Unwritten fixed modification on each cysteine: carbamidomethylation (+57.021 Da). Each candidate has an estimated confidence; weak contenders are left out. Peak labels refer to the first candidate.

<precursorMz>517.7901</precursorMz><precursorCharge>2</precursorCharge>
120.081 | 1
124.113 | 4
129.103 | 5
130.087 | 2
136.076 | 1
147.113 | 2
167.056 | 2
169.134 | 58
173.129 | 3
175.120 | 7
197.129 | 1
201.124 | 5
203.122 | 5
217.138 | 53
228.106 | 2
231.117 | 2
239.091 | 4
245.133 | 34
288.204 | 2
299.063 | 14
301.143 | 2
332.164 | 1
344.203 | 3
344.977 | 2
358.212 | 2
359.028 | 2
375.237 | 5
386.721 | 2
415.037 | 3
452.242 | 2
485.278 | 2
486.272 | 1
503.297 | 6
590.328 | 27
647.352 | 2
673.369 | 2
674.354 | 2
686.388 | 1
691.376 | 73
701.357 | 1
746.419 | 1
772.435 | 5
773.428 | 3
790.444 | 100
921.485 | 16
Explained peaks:
- 173.129: VT-CO internal
- 175.120: y1
- 201.124: VT internal
- 203.122: MV-CO internal
- 217.138: a2
- 231.117: MV internal
- 245.133: b2
- 288.204: y2
- 332.164: MVT internal
- 344.203: b3
- 358.212: y3-NH3
- 375.237: y3
- 386.721: y7-H2O^2+
- 452.242: y8-H2O^2+
- 486.272: y4-NH3
- 503.297: y4
- 590.328: y5
- 673.369: y6-H2O
- 674.354: y6-NH3
- 691.376: y6
- 772.435: y7-H2O
- 790.444: y7
- 921.485: y8
Likeliest peptide: LMVTSQSLR (very strong, 99%)
Modifications: none
Theoretical neutral mass: 1033.5590 Da
Precursor mass error: +6.4 ppm
Intensity explained: 76%
Bonds covered: 8 of 8
Order taken from the database: none

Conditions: Taxonomy: Homo sapiens. These are HCD spectra.